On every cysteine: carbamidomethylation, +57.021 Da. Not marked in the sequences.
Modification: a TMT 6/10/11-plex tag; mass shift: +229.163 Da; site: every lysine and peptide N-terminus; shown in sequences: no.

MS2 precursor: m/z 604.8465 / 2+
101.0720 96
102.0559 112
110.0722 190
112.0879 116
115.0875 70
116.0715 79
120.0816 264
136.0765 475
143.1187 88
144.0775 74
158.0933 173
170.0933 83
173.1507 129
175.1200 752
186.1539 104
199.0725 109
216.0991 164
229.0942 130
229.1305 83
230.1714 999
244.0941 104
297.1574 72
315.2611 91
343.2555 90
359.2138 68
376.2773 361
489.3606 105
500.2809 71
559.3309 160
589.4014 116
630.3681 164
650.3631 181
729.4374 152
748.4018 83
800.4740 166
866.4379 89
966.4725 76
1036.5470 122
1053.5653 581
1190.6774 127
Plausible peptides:
* ITDAVAYAR	99%
Mods: only the fixed ones | Theoretical neutral mass: 1207.6764 Da | Precursor mass error: +1.7 ppm | Intensity explained: 51% | Backbone bonds with an ion: 6 of 8 | Source protein: Acyl-CoA dehydrogenase (H16_B2555, Q0JY37) | Location: 257-265 | Organism: Cupriavidus necator | Observed mass: 1207.678 Da | Specificity: one end was not made by the enzyme
Matched peaks: 175.1200 y1, 650.3631 y6, 866.4379 y8, 343.2555 b1, 559.3309 b3, 630.3681 b4, 729.4374 b5, 800.4740 b6, 158.0933 y1-NH3, 229.1305 y2-NH3, 315.2611 a1, 112.0879 imm R-NH3, 136.0765 imm Y, 230.1714 intact tag

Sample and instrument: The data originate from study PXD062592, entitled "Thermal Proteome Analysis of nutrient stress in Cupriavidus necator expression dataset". Organism(s): Cupriavidus necator H16. Experimental condition: strain: H16; material: cells. The proteins had been digested by trypsin. Instrument used: Q Exactive. Peaks come from MaxQuant's processed lists, in which most multiply charged fragments are given as 1+.